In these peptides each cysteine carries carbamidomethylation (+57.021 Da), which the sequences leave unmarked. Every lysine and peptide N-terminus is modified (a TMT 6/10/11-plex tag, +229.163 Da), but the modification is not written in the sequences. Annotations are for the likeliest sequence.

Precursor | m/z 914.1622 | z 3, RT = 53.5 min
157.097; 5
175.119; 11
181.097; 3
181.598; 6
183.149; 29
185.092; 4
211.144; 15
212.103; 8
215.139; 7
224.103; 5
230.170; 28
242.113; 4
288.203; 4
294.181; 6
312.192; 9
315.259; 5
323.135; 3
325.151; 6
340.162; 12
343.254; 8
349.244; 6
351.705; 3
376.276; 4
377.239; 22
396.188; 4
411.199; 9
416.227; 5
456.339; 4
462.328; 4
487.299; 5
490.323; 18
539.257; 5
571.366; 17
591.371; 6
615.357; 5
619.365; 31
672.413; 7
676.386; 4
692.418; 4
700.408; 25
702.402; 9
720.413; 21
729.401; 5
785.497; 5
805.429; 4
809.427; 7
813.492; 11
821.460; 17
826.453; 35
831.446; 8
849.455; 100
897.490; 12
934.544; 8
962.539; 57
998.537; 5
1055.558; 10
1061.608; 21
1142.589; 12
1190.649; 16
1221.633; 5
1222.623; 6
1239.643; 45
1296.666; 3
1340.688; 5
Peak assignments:
175.12 y1 +R
288.20 y2 +L
487.30 y4 +AQ
615.36 y5 +Q
729.40 y6 +N
826.45 y7 +P
897.49 y8 +A
998.54 y9 +T
1055.56 y10 +G
1142.59 y11 +S
1239.64 y12 +P
1340.69 y13 +T
377.24 b1 +F
490.32 b2 +L
619.37 b3 +E
720.41 b4 +T
849.46 b5 +E
962.54 b6 +L
1061.61 b7 +V
1190.65 b8 +E
809.43 y7-NH3
1221.63 y12-H2O
1222.62 y12-NH3
702.40 b4-H2O
831.45 b5-H2O
349.24 a1
462.33 a2
591.37 a3
692.42 a4
821.46 a5
934.54 a6
157.10 internal-PS-CO
183.15 internal-PL-CO
185.09 internal-PS
211.14 internal-PL
212.10 internal-PN
215.14 internal-LT
224.10 internal-PSG-H2O
242.11 internal-PSG
294.18 internal-PLT-H2O
312.19 internal-PLT
340.16 internal-PNQ
411.20 internal-APNQ
539.26 internal-PNQAQ
230.17 whole tag
What it could be:
1. FLETELVEPLTPSGTAPNQAQLR (very high)
Modified residues: only the fixed ones; Elemental formula: C119[13C]4H199N30[15N]O39; Precursor mass error: +0.1 ppm; Matched intensity: 84%; Cleavages seen: 20 of 22; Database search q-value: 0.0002; Source protein: Receptor tyrosine-protein kinase erbB-4 (Erbb4, Q62956); Organism: Rattus norvegicus; Neutral mass: 2739.465 Da; Residues whose order the peaks leave open: P9-L10, A20-Q21

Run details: Sampled organism(s): Rattus norvegicus. Sample conditions: material: whole brain. The proteins were cleaved with trypsin. Fragmentation: HCD; instrument: Orbitrap Fusion.